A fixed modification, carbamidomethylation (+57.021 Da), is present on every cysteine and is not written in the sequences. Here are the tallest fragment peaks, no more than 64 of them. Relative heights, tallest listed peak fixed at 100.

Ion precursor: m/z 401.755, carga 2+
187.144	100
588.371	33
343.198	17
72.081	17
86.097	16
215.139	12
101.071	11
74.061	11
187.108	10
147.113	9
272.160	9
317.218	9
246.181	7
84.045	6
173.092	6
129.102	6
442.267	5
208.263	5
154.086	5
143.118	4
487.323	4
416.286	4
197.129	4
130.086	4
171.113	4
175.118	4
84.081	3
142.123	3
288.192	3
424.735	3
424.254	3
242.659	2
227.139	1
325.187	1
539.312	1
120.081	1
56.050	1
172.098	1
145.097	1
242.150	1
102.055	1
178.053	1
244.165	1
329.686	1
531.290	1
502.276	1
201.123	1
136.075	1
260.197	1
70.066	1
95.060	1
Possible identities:
#1 TITAVAVK, very strong
Mods: none
Chemical formula: C36H67N9O11
Calculated monoisotopic mass: 801.4960 Da
Intensity explained: 79%
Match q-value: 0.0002
Protein: Chaperonin GroEL (groEL, A0A9R0U687)
Species: Amycolatopsis mediterranei
Observed mass: 801.495 Da
Order taken from the database: T1-I2
Peaks accounted for: 147.113 y1, 246.181 y2, 317.218 y3, 416.286 y4, 487.323 y5, 244.165 y5++, 588.371 y6, 215.139 b2, 129.102 y1-H2O, 130.086 y1-NH3, 197.129 b2-H2O, 539.312 b6-H2O, 74.061 a1, 187.144 a2, 288.192 a3, 143.118 int AV-CO, 145.097 int TA-CO, 171.113 int AV, 173.092 int TA, 242.150 int AVA, 272.160 int TAV, 343.198 int TAVA, 72.081 imm. V, 84.081 imm. K-NH3, 86.097 imm. L/I

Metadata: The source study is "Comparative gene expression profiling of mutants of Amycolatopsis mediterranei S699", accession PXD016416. Sample: Amycolatopsis mediterranei S699. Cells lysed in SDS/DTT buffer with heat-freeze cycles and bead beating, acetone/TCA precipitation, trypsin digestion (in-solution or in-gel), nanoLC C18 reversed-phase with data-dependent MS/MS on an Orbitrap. Sample conditions: material: cells. The proteins had been digested by trypsin. Tandem mass spectra were obtained on Q Exactive.